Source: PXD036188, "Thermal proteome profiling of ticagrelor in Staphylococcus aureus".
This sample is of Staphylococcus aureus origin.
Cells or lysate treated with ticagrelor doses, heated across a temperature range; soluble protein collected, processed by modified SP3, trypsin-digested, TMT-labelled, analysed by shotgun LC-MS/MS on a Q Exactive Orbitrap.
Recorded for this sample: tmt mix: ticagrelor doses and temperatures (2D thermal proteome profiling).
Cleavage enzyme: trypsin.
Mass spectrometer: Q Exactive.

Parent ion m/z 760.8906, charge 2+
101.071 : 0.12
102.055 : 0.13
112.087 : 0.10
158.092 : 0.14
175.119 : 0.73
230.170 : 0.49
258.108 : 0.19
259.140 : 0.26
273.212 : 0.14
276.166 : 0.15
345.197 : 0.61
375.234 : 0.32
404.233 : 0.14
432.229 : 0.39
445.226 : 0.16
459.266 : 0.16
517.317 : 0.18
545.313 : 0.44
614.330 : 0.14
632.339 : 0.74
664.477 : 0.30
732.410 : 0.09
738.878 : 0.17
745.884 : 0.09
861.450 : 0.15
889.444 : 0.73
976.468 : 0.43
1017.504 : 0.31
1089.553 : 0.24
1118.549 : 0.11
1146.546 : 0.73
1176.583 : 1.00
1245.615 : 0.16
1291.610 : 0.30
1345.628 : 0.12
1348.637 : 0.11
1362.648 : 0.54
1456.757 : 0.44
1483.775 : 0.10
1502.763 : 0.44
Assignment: [TMT6plex]-DSLSQEQEVTR (confidence 0.99)
Mods: a TMT 6/10/11-plex tag on the N-terminus; Elemental formula: C59[13C]4H106N17[15N]O25; Theoretical neutral mass: 1519.7681 Da; Error: -1.0 ppm; Intensity explained: 76%; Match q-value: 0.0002; Protein match: Bacterial non-heme ferritin (ftnA, Q99SZ3); Protein positions: 89-99; Residues whose order the peaks leave open: Q5-E6
Assignments: 175.12 (y1), 276.17 (y2), 375.23 (y3), 445.23 (y7++), 976.47 (y8), 1089.55 (y9), 1176.58 (y10), 345.20 (b1), 432.23 (b2), 545.31 (b3), 632.34 (b4), 889.44 (b6), 1017.50 (b7), 1146.55 (b8), 1245.62 (b9), 158.09 (y1-NH3), 259.14 (y2-NH3), 614.33 (b4-H2O), 404.23 (a2), 517.32 (a3), 861.45 (a6), 1118.55 (a8), 258.11 (int(QE)), 101.07 (immonium Q), 102.06 (immonium E), 112.09 (immonium R-NH3), 230.17 (intact tag)